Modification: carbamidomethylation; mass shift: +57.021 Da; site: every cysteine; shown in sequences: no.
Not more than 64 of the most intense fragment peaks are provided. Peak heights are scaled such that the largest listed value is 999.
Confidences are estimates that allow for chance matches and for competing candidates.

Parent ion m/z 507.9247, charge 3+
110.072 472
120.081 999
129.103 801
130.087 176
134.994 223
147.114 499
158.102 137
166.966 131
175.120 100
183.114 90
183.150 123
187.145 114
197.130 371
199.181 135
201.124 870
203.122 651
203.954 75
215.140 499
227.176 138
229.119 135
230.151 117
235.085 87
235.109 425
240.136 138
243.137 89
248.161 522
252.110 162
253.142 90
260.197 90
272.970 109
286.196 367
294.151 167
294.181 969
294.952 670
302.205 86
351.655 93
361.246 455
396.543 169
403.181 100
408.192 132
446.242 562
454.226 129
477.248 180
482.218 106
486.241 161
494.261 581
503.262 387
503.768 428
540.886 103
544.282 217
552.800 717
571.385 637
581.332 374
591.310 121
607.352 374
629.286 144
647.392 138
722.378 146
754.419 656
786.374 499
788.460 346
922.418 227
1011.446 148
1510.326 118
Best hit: NRM(ox)VNHFIAEFK (99%)
Mods: oxidation on M3 | Molecular formula: C68H104N20O18S | Residues the ladder does not order: N1-M3, A9-E10
Ion assignments: 147.114 = y1+; 294.181 = y2+; 494.261 = y4+; 607.352 = y5+; 754.419 = y6+; 446.242 = y7++; 503.262 = y8++; 552.800 = y9++; 129.103 = y1-H2O+; 130.087 = y1-NH3+; 544.282 = y9-NH3++; 253.142 = b2-H2O+; 110.072 = immonium H; 120.081 = immonium F; 503.768 = y8++ 13C

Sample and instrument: organism=Homo sapiens. Precursors were fragmented using HCD.